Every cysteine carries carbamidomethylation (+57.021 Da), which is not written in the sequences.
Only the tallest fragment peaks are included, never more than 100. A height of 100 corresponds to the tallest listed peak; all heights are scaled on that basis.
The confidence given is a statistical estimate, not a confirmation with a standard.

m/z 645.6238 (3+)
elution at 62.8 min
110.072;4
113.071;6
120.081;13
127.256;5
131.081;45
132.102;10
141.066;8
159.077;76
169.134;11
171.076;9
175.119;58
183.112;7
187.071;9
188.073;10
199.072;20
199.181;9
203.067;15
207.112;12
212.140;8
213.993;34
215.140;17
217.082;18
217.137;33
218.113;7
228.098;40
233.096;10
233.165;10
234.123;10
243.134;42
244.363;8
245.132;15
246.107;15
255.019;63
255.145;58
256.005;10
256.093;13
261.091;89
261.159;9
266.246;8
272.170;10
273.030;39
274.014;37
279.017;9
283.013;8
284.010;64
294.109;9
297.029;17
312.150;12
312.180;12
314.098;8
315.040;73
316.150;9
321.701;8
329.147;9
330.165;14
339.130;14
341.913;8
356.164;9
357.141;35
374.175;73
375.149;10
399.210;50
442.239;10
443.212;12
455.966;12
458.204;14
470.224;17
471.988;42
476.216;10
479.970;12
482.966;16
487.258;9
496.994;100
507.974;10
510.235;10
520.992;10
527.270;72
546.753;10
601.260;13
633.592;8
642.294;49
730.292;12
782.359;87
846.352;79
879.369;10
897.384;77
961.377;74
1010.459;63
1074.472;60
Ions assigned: 110.072 (H immonium), 131.081 (a(2)), 141.066 (b(2)-H2O), 159.077 (b(2)), 175.119 (y(1)), 218.113 (a(3)), 228.098 (b(3)-H2O), 246.107 (b(3)), 312.180 (y(2)), 330.165 (internal SEL), 356.164 (internal ELM-H2O), 357.141 (b(4)-H2O), 374.175 (internal ELM), 375.149 (b(4)), 399.210 (y(3)), 470.224 (b(5)-H2O), 487.258 (internal LMEI), 510.235 (y(4)-NH3), 527.270 (y(4)), 601.260 (b(6)-H2O), 642.294 (y(5)), 782.359 (y(7)-CH4SO), 846.352 (y(7)), 897.384 (y(8)-CH4SO), 961.377 (y(8)), 1010.459 (y(9)-CH4SO), 1074.472 (y(9))
Peptide candidates: {"TGSELMEILDGM[Oxidation]DQSHR": 0.99}
Modifications: oxidation on M12
Elemental formula: C77H127N23O31S2
Theoretical neutral mass: 1933.8510 Da
Explained intensity: 47%
Bond coverage: 11 of 16
Source protein: Zinc finger TRAF-type-containing protein 1 (ZFTRAF1, P0DTL6)
Location: 237-253
Protein's organism: Homo sapiens
Neutral mass: 1933.850 Da
Residues whose order the peaks leave open: T1-G2, L5-I8, G11-M12

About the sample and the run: The sample originates from Homo sapiens. Protease: trypsin. Note that fragmentation was by HCD.